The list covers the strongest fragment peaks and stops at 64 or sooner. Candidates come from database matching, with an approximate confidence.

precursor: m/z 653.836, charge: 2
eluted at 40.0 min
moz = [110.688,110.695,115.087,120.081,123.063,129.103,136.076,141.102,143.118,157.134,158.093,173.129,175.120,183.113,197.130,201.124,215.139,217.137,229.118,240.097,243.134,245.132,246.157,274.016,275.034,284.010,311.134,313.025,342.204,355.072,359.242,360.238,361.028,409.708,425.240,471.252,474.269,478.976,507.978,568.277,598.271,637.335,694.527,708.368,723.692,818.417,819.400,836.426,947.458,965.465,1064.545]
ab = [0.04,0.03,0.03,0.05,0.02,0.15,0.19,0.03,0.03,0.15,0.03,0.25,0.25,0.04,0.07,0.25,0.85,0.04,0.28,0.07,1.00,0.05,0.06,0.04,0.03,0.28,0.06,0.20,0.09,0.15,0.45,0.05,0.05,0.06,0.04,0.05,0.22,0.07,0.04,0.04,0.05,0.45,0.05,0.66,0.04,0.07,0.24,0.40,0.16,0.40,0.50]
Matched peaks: 175.12 y1 | 246.16 y2 | 359.24 y3 | 474.27 y4 | 637.34 y5 | 708.37 y6 | 836.43 y7 | 965.47 y8 | 1064.55 y9 | 243.13 b2 | 342.20 b3 | 471.25 b4 | 158.09 y1-NH3 | 818.42 y7-H2O | 819.40 y7-NH3 | 409.71 y7-H2O++ | 947.46 y8-H2O | 215.14 a2 | 201.12 internal-EV-CO | 229.12 internal-EV | 136.08 Y immonium
Top hit: LEVEQAYDLAR
Confidence in the match: 99%
Alternatives: none found
Mods: none
Theoretical neutral mass: 1305.6565 Da
Matched intensity: 75%
From protein: Proteasome subunit beta type-5 (PSMB5, P28074)
Location: 206-216
Observed mass: 1305.657 Da
Order not fixed by the main ion series: L1-E2

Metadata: This one is from Homo sapiens. Tandem mass spectra were obtained by HCD.